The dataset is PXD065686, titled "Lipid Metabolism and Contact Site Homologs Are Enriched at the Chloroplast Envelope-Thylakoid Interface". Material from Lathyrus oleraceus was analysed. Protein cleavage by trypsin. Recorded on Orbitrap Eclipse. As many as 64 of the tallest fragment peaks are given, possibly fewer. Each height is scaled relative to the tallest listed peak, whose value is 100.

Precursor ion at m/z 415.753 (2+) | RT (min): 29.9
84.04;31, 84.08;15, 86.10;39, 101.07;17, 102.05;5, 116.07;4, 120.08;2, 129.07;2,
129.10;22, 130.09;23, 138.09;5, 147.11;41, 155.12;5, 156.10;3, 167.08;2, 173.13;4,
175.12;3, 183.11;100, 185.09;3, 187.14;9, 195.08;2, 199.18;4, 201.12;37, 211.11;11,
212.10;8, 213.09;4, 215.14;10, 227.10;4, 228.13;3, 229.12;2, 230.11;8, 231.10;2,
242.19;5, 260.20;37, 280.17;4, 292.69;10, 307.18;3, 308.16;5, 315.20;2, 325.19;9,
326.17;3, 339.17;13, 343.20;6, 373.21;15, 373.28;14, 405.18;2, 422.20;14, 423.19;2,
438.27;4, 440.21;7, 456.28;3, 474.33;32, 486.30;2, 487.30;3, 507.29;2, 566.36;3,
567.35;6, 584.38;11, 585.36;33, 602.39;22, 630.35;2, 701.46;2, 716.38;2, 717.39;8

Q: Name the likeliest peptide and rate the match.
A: EVQTLLK [99%]

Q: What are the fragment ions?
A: E-H2O immonium at 84.04; K-NH3 immonium at 84.08; L/I immonium at 86.10; Q immonium at 101.07; a1+ at 102.05; y1-H2O+ at 129.10; y1-NH3+ at 130.09; y1+ at 147.11; internal TL-CO at 187.14; a2+ at 201.12; b2-H2O+ at 211.11; internal QT-H2O at 212.10; internal TL at 215.14; internal VQ at 228.13; b2+ at 229.12; internal QT at 230.11; y2-H2O+ at 242.19; y2+ at 260.20; y5-H2O++ at 292.69; internal QTL-H2O at 325.19; b3-H2O+ at 339.17; internal QTL at 343.20; y3+ at 373.28; b4-H2O+ at 440.21; internal QTLL at 456.28; y4+ at 474.33; y5-H2O+ at 584.38; y5-NH3+ at 585.36; y5+ at 602.39; y6+ at 701.46

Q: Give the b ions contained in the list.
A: b2.

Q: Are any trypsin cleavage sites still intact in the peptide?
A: None were missed.

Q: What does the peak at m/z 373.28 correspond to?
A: Assignment for m/z 373.28: y3+, i.e. the last 3 residues (LLK), charge 1+.